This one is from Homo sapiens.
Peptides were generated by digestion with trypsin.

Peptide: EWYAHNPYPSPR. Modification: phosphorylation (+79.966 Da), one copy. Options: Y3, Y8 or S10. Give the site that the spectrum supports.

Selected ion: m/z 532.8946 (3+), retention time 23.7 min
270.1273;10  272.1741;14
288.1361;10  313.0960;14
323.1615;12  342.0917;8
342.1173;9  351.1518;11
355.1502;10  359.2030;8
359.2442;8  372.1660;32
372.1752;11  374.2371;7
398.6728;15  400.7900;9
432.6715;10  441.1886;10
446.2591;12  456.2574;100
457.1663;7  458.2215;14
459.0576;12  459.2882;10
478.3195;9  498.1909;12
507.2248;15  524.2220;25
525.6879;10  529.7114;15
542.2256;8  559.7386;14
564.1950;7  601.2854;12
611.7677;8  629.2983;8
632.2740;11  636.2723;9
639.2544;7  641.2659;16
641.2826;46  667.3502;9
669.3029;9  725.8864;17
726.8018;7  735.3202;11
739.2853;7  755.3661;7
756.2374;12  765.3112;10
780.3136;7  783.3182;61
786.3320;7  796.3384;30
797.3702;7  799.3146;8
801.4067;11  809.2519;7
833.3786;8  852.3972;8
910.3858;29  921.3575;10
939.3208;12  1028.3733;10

The location is Y8: EWYAHNPY[Phospho]PSPR. Agreement with y3 at 359.2030 and y4 at 456.2574 is found for Y8 but not for S10. Ion evidence (y8^2 at 524.2220, y6 at 796.3384 and y7 at 910.3858) fits Y8, not Y3.

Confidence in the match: very strong
Marked peaks:
ion	m/z
y2 +PR	272.1741
y3 +S	359.2030
y4 +P	456.2574
y6 +PY[Phospho]	796.3384
y6^2	398.6728
y7 +N	910.3858
y8^2 +H	524.2220
y9^2 +A	559.7386
y10^2 +Y	641.2826
y10-H2O^2	632.2740
b6-H2O	783.3182
b7-NH3^2	441.1886
a2	288.1361
int YAH	372.1660